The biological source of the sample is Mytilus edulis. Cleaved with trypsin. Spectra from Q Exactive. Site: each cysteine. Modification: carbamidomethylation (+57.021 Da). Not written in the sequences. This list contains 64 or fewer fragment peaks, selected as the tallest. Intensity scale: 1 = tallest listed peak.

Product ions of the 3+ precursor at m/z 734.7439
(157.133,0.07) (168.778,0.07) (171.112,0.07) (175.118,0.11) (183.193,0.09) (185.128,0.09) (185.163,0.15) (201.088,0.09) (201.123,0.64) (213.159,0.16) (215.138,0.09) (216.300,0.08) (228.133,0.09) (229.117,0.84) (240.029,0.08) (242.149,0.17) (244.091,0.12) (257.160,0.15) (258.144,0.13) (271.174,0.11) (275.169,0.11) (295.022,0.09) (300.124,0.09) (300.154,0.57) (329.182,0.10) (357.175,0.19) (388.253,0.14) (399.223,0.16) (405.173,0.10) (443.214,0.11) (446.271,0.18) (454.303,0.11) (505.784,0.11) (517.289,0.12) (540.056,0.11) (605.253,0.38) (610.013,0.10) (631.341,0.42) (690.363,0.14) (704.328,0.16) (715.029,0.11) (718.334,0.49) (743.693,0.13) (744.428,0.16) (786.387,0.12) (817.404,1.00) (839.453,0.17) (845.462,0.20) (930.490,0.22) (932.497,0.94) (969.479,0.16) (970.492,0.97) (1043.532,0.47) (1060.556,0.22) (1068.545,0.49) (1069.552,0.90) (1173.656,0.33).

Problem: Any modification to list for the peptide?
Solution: Modifications to report: none.

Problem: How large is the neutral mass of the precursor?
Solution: The calculation (m/z − 1.00728) × 3 returns 2201.210 Da.

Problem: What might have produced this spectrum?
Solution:
1. AGFEEAIVIVLQSTLNEIQK: high

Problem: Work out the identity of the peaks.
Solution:
mz,ion
275.169,y(2)
388.253,y(3)
517.289,y(4)
631.341,y(5)
744.428,y(6)
845.462,y(7)
932.497,y(8)
1060.556,y(9)
1173.656,y(10)
405.173,b(4)
605.253,b(6)
718.334,b(7)
817.404,b(8)
930.490,b(9)
257.160,y(2)-H2O
258.144,y(2)-NH3
1043.532,y(9)-NH3
329.182,LQS internal
357.175,LNE internal
443.214,EEAI internal

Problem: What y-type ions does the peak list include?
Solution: y2, y3, y4, y5, y6, y7, y8, y9 and y10.